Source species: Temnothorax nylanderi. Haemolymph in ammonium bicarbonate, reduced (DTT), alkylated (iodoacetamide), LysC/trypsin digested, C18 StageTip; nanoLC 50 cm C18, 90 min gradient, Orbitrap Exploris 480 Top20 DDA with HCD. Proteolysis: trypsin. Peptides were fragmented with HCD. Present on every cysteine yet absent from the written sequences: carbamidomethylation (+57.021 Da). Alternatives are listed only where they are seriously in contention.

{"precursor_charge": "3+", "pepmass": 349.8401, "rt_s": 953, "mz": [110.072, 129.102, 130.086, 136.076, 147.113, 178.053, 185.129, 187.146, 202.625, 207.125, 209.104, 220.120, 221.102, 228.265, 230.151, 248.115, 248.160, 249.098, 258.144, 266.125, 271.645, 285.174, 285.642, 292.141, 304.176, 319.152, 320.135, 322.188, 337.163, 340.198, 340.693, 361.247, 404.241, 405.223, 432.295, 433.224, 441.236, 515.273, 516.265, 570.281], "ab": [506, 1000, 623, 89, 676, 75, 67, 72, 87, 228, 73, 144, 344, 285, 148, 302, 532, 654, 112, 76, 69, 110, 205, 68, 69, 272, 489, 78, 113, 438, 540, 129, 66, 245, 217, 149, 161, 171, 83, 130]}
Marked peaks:
129.102	y1-H2O
147.113	y1
130.086	y1-NH3
110.072	immonium H
285.642	b4++
441.236	b3
570.281	b4
258.144	y2-H2O
304.176	b2
Match: RFHEMAEK
Match confidence: strong
Chemical formula: C45H70N14O13S; Matched intensity: 35%; Backbone bonds with an ion: 4 of 7; Neutral mass: 1046.498 Da